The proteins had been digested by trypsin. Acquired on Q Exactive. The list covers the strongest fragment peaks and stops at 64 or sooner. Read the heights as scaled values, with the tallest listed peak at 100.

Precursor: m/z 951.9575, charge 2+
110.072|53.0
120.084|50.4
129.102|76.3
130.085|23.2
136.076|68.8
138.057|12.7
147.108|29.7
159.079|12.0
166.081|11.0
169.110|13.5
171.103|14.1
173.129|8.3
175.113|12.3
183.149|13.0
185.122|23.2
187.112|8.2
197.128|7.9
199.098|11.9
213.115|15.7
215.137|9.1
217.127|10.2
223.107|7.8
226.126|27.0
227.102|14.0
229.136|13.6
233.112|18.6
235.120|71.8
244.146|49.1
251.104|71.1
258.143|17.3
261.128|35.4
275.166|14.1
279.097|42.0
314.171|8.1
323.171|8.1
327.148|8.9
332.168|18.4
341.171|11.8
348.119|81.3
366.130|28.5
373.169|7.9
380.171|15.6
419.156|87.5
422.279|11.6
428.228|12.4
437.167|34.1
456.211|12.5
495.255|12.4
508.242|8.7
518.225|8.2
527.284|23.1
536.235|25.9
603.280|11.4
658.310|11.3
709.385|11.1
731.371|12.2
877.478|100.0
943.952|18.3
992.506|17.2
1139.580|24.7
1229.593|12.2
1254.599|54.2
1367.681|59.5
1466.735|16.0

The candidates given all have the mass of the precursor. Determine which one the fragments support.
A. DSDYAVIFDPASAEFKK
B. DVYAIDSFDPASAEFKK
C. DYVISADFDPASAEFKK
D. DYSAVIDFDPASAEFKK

(D)
Matched b and y ions: 5 for A, 5 for B, 7 for C and 11 for D.

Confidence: 99%
Peak identities: y1-H2O = 129.10, y1-NH3 = 130.09, Y immonium = 136.08, a2 = 251.10, internal-SAV = 258.14, b2 = 279.10, b3-H2O = 348.12, b3 = 366.13, b4-H2O = 419.16, y3 = 422.28, b4 = 437.17, internal-PASAE = 456.21, a5 = 508.24, b5-H2O = 518.23, b5 = 536.24, internal-PASAEF = 603.28, y6 = 709.39, y8 = 877.48, y9 = 992.51, y10 = 1139.58, y11 = 1254.60, y12 = 1367.68